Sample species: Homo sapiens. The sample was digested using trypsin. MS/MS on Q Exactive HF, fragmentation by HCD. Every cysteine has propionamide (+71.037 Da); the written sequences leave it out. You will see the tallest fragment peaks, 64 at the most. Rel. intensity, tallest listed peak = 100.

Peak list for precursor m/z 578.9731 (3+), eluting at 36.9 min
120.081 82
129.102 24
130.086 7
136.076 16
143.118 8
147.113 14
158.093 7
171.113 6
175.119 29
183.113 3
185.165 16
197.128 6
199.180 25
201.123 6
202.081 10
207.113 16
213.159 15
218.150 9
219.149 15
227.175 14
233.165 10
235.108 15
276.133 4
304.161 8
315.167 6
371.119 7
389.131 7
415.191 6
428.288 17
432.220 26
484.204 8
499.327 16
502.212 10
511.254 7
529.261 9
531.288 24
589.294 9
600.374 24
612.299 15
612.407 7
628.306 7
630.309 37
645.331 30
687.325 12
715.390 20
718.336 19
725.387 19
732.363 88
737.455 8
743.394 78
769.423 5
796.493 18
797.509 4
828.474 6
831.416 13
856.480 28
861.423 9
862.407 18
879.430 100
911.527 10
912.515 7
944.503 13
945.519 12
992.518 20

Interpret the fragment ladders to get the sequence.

The neutral mass calculated from the precursor m/z 578.9731 and charge 3+ is 1733.897 Da.

Beginning at water plus a proton (19.018), read the y ions from the C-terminus:
y1 175.119: +156.101 = R
y2 304.161: +129.042 = E
y3 432.220: +128.059 = Q
y4 531.288: +99.068 = V
y5 645.331: +114.043 = N
y6 732.363: +87.032 = S
y7 879.430: +147.067 = F
y8 992.518: +113.088 = L/I
The last y ion falls 742.39 short of MH+, which corresponds to an open gap

The b series goes from the N-terminus, and its starting value is a proton (1.007):
b(n) 529.261: +528.254 = an open gap
b(n) 630.309: +101.048 = T
b(n) 743.394: +113.085 = L/I
b(n) 856.480: +113.086 = L/I

What the steps support is [528.254 Da]TLLFSNVQER; they leave the rest open. L is written for L/I.

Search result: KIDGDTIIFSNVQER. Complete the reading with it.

528.254 = KIDGD (calculated 528.254)
Its calculated mass is 1733.895 Da, and the precursor gives 1733.897.

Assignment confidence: 99%
Assignments: 120.08 is imm(F), 158.09 is y1-NH3, 175.12 is y1, 199.18 is internal II-CO, 202.08 is internal SN, 207.11 is internal FS-CO, 227.18 is internal II, 235.11 is internal FS, 304.16 is y2, 389.13 is internal DGDT, 415.19 is y3-NH3, 432.22 is y3, 511.25 is b5-H2O, 529.26 is b5, 531.29 is y4, 612.30 is b6-H2O, 628.31 is y5-NH3, 630.31 is b6, 645.33 is y5, 725.39 is b7-H2O, 732.36 is y6, 743.39 is b7, 856.48 is b8, 861.42 is y7-H2O, 862.41 is y7-NH3, 879.43 is y7, 992.52 is y8